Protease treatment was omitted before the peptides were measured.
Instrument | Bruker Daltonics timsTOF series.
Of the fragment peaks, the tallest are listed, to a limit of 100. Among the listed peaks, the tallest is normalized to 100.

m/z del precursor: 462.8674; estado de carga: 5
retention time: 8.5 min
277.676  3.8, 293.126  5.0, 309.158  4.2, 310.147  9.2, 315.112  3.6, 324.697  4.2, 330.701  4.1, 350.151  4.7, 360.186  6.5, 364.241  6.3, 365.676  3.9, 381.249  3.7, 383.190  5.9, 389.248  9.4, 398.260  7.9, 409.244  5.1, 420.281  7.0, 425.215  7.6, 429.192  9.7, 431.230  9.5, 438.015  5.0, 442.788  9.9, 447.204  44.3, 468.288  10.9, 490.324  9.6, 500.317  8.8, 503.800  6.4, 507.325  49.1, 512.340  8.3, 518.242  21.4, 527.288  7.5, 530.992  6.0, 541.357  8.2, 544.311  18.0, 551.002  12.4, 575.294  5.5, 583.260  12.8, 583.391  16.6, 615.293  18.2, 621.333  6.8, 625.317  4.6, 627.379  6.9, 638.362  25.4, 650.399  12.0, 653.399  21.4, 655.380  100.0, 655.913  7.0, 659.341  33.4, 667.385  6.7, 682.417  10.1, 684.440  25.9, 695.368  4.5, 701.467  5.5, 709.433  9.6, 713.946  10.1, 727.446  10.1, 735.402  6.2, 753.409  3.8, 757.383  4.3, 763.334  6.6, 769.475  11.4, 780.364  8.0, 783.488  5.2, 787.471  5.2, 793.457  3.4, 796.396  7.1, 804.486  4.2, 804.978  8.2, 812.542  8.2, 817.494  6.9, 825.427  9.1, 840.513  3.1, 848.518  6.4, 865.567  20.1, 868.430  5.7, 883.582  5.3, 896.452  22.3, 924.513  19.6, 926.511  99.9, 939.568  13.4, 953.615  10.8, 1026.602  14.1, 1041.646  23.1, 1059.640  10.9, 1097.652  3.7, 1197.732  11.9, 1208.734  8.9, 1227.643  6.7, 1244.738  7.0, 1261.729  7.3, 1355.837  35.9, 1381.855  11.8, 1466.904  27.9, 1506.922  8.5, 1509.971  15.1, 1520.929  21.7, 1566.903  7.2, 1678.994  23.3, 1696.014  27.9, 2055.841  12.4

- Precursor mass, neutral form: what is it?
  Neutral mass: 2309.301 Da; formula: (m/z − 1.00728) × 5.

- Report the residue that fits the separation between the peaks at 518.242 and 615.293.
  A gap of 97.051 fits proline (P), residue mass 97.053.

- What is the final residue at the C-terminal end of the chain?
  The residue is histidine (H).

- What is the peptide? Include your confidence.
  KIRAADKRSKALKASAPAPGHH - 99%

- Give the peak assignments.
    293.126 y2
  350.151 y3
  447.204 y4
  518.242 y5
  615.293 y6
  655.380 b6
  783.488 b7
  939.568 b8
  1026.602 b9
  409.244 b11^3
  1466.904 b13
  769.475 b14^2
  1696.014 b16
  848.518 b16^2
  429.192 y4-H2O
  381.249 b3-NH3
  1520.929 b14-NH3
  804.486 b15-NH3^2
  1678.994 b16-NH3
  627.379 a6
  500.317 internal-KRSK

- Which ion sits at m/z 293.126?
  m/z 293.126 is labelled y2, which refers to the last 2 residues (HH), charge 1+.

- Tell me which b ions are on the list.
  b6, b7, b8, b9, b11, b13, b14 and b16.

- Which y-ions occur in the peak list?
  y2, y3, y4, y5 and y6.

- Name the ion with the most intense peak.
  m/z 655.380 = b6; the first 6 residues (KIRAAD), charge 1+.